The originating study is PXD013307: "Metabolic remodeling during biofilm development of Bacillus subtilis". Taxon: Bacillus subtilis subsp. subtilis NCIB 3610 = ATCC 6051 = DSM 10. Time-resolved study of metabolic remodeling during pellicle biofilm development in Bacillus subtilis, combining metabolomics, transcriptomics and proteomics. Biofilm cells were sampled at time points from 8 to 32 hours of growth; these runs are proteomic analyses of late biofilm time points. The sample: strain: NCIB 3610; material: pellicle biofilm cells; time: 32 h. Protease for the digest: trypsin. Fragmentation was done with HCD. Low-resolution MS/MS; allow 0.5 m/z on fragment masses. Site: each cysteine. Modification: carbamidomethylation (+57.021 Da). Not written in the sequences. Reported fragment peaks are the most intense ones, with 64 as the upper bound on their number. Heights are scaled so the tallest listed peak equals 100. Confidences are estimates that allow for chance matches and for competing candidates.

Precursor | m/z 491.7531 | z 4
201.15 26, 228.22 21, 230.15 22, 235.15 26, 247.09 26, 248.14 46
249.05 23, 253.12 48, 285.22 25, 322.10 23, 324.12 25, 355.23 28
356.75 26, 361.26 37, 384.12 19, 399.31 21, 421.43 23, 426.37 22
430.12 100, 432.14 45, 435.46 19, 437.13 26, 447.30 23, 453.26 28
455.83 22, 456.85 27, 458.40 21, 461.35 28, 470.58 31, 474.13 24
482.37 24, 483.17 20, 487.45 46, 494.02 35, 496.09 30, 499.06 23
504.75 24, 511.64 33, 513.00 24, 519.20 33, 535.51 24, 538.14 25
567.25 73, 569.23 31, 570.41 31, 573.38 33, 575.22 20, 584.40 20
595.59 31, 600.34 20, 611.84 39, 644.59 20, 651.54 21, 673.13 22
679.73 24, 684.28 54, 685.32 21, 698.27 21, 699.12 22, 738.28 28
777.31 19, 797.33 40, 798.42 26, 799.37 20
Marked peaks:
y2 248.14
y3 361.26
y4 432.14
y5 569.23
y5++ 285.22
y6 684.28
y7 797.33
y7++ 399.31
y8++ 455.83
y9++ 513.00
y16+++ 611.84
b2 247.09
b3 384.12
b4 499.06
b8++ 470.58
b10++ 584.40
b12++ 698.27
b13+++ 511.64
precursor-H2O++++ 487.45
y6 M+1 685.32
y7 M+1 798.42
Candidate peptides:
  MDHDKLEANLLDHALTK - 0.99
Monoisotopic mass: 1962.9833 Da | Error: -0.0 ppm | Intensity explained: 35% | Cleavages seen: 12 of 16 | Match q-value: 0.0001 | Observed mass: 1962.983 Da | Order not fixed by the main ion series: K5-A8, T16-K17